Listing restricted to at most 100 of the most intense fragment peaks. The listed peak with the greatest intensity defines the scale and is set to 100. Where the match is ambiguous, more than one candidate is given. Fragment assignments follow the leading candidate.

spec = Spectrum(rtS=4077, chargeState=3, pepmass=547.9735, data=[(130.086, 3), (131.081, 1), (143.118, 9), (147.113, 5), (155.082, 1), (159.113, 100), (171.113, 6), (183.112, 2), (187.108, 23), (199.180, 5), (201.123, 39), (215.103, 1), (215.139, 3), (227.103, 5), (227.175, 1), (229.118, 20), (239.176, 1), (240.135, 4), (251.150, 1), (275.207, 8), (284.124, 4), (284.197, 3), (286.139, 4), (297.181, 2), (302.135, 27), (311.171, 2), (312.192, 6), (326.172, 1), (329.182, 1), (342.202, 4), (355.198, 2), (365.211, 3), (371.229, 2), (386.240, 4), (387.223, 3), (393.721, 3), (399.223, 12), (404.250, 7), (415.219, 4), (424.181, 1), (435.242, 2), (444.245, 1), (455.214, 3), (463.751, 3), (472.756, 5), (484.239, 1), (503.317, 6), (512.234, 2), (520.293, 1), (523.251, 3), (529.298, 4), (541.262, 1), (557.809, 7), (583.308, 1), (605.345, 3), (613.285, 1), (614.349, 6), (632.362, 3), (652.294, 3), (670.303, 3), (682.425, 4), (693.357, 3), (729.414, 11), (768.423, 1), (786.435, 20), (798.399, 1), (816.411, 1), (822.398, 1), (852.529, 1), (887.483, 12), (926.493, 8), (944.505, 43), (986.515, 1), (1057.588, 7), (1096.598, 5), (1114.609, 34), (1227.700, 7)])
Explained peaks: y1-NH3 (130.09) | internal IG-CO (143.12) | y1 (147.11) | internal GP (155.08) | a2 (159.11) | internal IG (171.11) | b2 (187.11) | internal II-CO (199.18) | internal DI-CO (201.12) | internal VD (215.10) | internal PE (227.10) | internal II (227.18) | internal DI (229.12) | y2 (275.21) | b3-H2O (284.12) | internal IIG (284.20) | b3 (302.14) | internal PEV (326.17) | internal GLGT (329.18) | internal DII (342.20) | y6^2+ (365.21) | y3-H2O (386.24) | y3-NH3 (387.22) | y7^2+ (393.72) | internal DIIG (399.22) | y3 (404.25) | b4 (415.22) | y8-H2O^2+ (435.24) | y8^2+ (444.25) | internal PEVE (455.21) | y9-H2O^2+ (463.75) | y9^2+ (472.76) | y4 (503.32) | y10-H2O^2+ (520.29) | y10^2+ (529.30) | y11^2+ (557.81) | internal PEVEK (583.31) | y12-H2O^2+ (605.35) | y12^2+ (614.35) | y5 (632.36) | y6 (729.41) | y7-H2O (768.42) | y7 (786.44) | y8 (887.48) | y9-H2O (926.49) | y9 (944.51) | y10 (1057.59) | y11-H2O (1096.60) | y11 (1114.61) | y12 (1227.70)
Candidate: SVDIIGLGTGPEVEKK, probability 99%
Chemical formula: C72H124N18O25; Backbone bonds with an ion: 14 of 15; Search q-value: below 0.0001; From protein: Leucine aminopeptidase 1 (KK1_031097, A0A151RXM3); Location: 233-248; Protein's organism: Cajanus cajan; Residues whose order the peaks leave open: S1-V2

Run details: The analysed material came from Cajanus cajan. Sample details: material: leaf. The peptides result from digestion with trypsin. MS used: Q Exactive HF.